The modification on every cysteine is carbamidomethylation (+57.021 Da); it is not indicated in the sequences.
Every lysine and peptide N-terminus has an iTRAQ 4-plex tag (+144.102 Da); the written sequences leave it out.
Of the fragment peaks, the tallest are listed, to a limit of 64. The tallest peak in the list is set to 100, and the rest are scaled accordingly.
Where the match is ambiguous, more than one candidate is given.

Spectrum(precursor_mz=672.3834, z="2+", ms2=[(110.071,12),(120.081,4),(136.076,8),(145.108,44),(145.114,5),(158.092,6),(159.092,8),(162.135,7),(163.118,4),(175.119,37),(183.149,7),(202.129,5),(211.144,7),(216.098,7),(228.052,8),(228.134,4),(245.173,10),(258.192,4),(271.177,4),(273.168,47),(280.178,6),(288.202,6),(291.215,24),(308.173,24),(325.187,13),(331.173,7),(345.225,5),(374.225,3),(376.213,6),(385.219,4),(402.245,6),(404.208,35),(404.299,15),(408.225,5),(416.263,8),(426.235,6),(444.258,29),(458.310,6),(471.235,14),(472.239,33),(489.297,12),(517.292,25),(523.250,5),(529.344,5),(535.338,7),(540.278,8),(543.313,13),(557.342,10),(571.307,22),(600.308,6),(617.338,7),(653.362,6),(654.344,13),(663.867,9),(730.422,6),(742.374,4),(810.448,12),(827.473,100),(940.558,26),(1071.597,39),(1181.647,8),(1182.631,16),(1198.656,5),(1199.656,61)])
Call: QMLPLNTNIR
Estimated probability: 99%
Modifications: only the fixed ones
Error: +0.7 ppm
Share of listed intensity explained: 55%
Species: Mus musculus
Residues whose order the peaks leave open: N6-T7
Peak assignments: 175.12 is y1, 288.20 is y2, 402.25 is y3, 617.34 is y5, 730.42 is y6, 827.47 is y7, 940.56 is y8, 1071.60 is y9, 273.17 is b1, 404.21 is b2, 517.29 is b3, 158.09 is y1-NH3, 271.18 is y2-NH3, 385.22 is y3-NH3, 600.31 is y5-NH3, 810.45 is y7-NH3, 245.17 is a1, 376.21 is a2, 489.30 is a3, 663.87 is prec-NH3 2+, 183.15 is internal LP-CO, 211.14 is internal LP, 216.10 is internal NT, 228.13 is internal LN, 325.19 is internal PLN, 426.24 is internal PLNT, 540.28 is internal PLNTN, 653.36 is internal PLNTNI, 145.11 is intact tag

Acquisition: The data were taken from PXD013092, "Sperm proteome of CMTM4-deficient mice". Sample: Mus musculus. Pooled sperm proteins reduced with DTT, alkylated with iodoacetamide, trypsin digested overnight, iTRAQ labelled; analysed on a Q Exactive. Sample details: material: sperm; itraq mix: Cmtm4 knockout and wild type. Proteolysis was carried out with trypsin. Note that the instrument was Q Exactive.